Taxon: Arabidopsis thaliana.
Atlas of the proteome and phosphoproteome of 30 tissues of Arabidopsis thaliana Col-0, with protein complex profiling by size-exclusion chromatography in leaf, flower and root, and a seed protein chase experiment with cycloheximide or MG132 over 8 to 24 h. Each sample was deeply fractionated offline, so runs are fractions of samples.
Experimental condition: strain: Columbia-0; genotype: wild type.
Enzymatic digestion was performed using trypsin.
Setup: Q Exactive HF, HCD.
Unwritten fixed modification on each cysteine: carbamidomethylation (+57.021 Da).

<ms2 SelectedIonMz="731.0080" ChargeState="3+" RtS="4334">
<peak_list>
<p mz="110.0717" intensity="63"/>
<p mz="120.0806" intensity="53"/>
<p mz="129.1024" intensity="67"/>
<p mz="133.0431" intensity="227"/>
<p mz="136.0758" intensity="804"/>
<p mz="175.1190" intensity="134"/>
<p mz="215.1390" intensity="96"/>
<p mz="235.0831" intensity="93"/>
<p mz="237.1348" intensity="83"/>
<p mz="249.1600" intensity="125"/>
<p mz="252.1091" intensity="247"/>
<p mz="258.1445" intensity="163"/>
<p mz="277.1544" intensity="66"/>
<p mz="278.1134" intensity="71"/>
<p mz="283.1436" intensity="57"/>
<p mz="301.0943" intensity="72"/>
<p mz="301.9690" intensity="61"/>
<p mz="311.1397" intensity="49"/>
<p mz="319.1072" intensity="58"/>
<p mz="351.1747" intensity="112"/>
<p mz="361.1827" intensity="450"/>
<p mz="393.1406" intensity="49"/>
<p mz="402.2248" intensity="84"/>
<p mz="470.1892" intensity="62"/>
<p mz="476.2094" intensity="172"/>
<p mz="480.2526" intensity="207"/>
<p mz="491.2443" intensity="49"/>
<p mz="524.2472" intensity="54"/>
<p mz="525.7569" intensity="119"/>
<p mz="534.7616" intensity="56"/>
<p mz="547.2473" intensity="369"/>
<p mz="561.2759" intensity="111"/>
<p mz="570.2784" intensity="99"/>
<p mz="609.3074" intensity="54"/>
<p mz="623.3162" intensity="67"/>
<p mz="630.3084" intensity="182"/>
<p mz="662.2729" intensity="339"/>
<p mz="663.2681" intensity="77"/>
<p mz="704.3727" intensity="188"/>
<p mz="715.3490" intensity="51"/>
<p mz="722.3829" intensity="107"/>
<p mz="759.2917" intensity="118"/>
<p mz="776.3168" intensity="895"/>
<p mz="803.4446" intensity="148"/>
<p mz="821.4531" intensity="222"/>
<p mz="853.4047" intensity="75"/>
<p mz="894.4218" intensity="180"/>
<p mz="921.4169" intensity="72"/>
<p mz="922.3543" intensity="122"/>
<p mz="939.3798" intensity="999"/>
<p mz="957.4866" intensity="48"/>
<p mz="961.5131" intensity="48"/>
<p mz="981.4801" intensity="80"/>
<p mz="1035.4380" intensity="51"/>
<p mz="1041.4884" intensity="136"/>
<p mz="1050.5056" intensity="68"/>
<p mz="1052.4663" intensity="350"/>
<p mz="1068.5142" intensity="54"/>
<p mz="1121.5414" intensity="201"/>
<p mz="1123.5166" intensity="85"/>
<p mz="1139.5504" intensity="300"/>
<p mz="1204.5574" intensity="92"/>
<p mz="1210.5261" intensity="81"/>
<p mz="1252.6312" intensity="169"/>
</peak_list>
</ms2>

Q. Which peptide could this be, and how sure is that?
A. ELGAHTLVCSALYNDADGER
Chance of being right: 0.99
Not ruled out: none in contention

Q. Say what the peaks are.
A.
* 110.0717 = H immonium
* 133.0431 = C(cam) immonium
* 136.0758 = Y immonium
* 175.1190 = y1
* 215.1390 = a2
* 249.1600 = internal-LY-CO
* 277.1544 = internal-LY
* 278.1134 = internal-YN
* 301.0943 = internal-CSA-H2O
* 319.1072 = internal-CSA
* 361.1827 = y3
* 393.1406 = internal-YND
* 402.2248 = b8-H2O^2
* 470.1892 = y8^2
* 476.2094 = y4
* 491.2443 = b9^2
* 525.7569 = b10-H2O^2
* 534.7616 = b10^2
* 547.2473 = y5
* 561.2759 = b11-H2O^2
* 570.2784 = b11^2
* 662.2729 = y6
* 704.3727 = b7-H2O
* 722.3829 = b7
* 759.2917 = y7-NH3
* 776.3168 = y7
* 803.4446 = b8-H2O
* 821.4531 = b8
* 922.3543 = y8-NH3
* 939.3798 = y8
* 981.4801 = b9
* 1035.4380 = y9-NH3
* 1050.5056 = b10-H2O
* 1052.4663 = y9
* 1068.5142 = b10
* 1121.5414 = b11-H2O
* 1139.5504 = b11
* 1210.5261 = y11
* 1252.6312 = b12

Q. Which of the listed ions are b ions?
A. b7, b8, b9, b10, b11 and b12.

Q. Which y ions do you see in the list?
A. y1, y3, y4, y5, y6, y7, y8, y9 and y11.

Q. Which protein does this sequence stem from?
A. At2g47960/T9J23.10 (TRAPPC13, O82263), residues 164 to 183 (other genes whose proteins hold it: 3).